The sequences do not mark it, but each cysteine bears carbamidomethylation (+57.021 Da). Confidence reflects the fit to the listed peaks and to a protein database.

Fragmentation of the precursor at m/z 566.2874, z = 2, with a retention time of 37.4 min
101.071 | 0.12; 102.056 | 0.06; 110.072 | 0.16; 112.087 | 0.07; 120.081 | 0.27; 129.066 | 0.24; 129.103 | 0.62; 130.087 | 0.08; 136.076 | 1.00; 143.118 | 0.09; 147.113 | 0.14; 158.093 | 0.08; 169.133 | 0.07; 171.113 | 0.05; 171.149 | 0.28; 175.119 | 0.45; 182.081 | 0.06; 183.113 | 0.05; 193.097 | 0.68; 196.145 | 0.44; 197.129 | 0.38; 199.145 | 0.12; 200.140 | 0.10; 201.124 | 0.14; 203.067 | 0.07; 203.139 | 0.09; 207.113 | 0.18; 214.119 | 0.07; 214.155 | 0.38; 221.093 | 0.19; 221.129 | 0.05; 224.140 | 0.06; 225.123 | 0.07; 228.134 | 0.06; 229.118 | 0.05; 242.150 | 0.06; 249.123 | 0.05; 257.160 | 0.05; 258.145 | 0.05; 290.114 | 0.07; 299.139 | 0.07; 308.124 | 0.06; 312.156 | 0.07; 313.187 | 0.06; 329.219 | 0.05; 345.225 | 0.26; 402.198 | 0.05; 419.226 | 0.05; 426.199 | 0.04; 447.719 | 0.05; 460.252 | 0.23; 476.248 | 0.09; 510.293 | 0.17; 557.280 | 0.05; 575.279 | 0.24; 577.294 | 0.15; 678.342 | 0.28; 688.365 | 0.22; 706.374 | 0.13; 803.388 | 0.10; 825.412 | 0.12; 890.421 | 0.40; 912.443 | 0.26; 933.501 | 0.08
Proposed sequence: QISDIDDAVR (99%)
Modified residues: none
Chemical formula: C46H78N14O19
Theoretical neutral mass: 1130.5568 Da
Precursor error: +3.1 ppm
Matched intensity: 28%
Bond coverage: 7 of 9
Specificity: one end was not made by the enzyme
Peaks accounted for:
ion	m/z
a1	101.071
immonium R-NH3	112.087
y1-NH3	158.093
y1	175.119
a2	214.155
b2-H2O	224.140
b2-NH3	225.123
b2	242.150
y2-NH3	257.160
b3-NH3	312.156
y3	345.225
y7 2+	402.198
b4-H2O	426.199
y4	460.252
precursor-H2O 2+	557.280
y5	575.279
y6	688.365
y7	803.388
y8	890.421

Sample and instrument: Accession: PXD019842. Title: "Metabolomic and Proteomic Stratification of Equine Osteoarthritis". The sample was taken from Equus caballus. Recorded for this sample: material: synovial fluid; extract: ProteoMiner depleted. Protein cleavage by trypsin. Source instrument: Q Exactive.